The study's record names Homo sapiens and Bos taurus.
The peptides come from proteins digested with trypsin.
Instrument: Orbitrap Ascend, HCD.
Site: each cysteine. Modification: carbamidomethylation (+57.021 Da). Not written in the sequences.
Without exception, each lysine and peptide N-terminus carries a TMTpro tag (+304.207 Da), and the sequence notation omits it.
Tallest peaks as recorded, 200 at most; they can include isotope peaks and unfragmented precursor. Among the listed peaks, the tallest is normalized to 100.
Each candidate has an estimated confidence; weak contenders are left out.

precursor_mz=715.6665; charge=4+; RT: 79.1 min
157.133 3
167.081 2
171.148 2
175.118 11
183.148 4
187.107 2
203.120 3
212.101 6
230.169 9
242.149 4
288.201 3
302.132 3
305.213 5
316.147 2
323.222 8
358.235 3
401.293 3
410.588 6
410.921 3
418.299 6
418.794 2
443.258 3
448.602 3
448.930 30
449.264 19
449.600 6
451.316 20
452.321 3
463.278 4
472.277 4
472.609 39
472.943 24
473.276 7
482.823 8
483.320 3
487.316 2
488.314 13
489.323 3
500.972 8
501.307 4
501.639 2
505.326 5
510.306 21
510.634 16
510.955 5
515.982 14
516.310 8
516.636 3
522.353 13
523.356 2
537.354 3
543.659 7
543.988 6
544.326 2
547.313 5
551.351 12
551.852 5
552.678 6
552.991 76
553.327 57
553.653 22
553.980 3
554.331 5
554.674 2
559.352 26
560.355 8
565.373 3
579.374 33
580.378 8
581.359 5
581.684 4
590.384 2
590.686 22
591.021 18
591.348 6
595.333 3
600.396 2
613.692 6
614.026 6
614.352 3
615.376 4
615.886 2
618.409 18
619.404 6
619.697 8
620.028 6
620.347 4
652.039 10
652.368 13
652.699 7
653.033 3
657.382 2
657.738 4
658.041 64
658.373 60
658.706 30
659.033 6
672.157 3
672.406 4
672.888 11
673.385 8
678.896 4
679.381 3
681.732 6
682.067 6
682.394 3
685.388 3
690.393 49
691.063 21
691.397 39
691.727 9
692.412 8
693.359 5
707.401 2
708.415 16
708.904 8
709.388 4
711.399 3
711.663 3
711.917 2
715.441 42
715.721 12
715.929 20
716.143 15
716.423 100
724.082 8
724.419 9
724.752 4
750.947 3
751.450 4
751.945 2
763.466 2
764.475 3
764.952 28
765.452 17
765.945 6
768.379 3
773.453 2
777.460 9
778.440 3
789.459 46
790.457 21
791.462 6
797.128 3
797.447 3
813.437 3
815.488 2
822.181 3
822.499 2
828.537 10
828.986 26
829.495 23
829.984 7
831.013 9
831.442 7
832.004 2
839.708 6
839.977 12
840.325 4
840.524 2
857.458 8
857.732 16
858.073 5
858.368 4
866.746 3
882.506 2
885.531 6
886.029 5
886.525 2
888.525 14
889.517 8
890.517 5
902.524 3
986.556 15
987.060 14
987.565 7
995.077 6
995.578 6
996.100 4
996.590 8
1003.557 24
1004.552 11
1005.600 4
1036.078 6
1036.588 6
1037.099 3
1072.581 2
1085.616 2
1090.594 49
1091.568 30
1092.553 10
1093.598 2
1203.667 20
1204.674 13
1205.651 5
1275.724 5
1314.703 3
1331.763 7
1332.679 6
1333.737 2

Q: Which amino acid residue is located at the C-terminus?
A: Arginine (R).

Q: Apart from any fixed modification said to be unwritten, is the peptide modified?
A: No reportable modification.

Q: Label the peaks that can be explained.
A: 175.118 -> y1, 242.149 -> int(LQ), 288.201 -> y2, 302.132 -> int(SDV), 305.213 -> whole tag, 316.147 -> int(ISD), 401.293 -> y3, 410.588 -> b5+++, 410.921 -> b5+++ isotope, 418.794 -> b2++, 448.930 -> b6+++, 449.264 -> b6+++ isotope, 449.600 -> b6+++ 2nd isotope, 472.609 -> b7+++, 472.943 -> b7+++ isotope, 473.276 -> b7+++ 2nd isotope, 482.823 -> b3++, 488.314 -> y4, 510.306 -> b8+++, 551.351 -> b4++, 551.852 -> b4++ isotope, 552.991 -> b9+++, 553.327 -> b9+++ isotope, 559.352 -> y5, 560.355 -> y5 isotope, 590.686 -> b10+++, 591.021 -> b10+++ isotope, 615.376 -> b5++, 619.697 -> b11+++, 620.028 -> b11+++ isotope, 658.041 -> b12+++, 658.373 -> b12+++ isotope, 658.706 -> b12+++ 2nd isotope, 672.888 -> b6++, 673.385 -> b6++ isotope, 690.393 -> y6, 691.063 -> b13+++, 691.397 -> b13+++ isotope, 691.727 -> b13+++ 2nd isotope, 708.415 -> b7++, 711.399 -> parent-NH3++++, 724.082 -> b14+++, 724.419 -> b14+++ isotope, 724.752 -> b14+++ 2nd isotope, 764.952 -> b8++, 765.452 -> b8++ isotope, 789.459 -> y7, 790.457 -> y7 isotope, 791.462 -> y7 2nd isotope, 828.986 -> b9++, 829.495 -> b9++ isotope, 885.531 -> b10++, 886.029 -> b10++ isotope, 886.525 -> b10++ 2nd isotope, 888.525 -> y8, 986.556 -> b12++, 987.060 -> b12++ isotope, 987.565 -> b12++ 2nd isotope, 1003.557 -> y9, 1004.552 -> y9 isotope, 1036.078 -> b13++, 1036.588 -> b13++ isotope, 1037.099 -> b13++ 2nd isotope, 1072.581 -> y10-H2O, 1085.616 -> b14++, 1090.594 -> y10, 1203.667 -> y11, 1204.674 -> y11 isotope, 1314.703 -> y12-NH3

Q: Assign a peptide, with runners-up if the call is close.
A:
1) KVQHQDALQISDVVMASLLR: probable, 90%

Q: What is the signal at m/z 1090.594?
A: The signal at m/z 1090.594 is annotated y10: the last 10 residues (SDVVMASLLR), charge 1+.

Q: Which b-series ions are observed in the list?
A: b2, b3, b4, b5, b6, b7, b8, b9, b10, b11, b12, b13 and b14.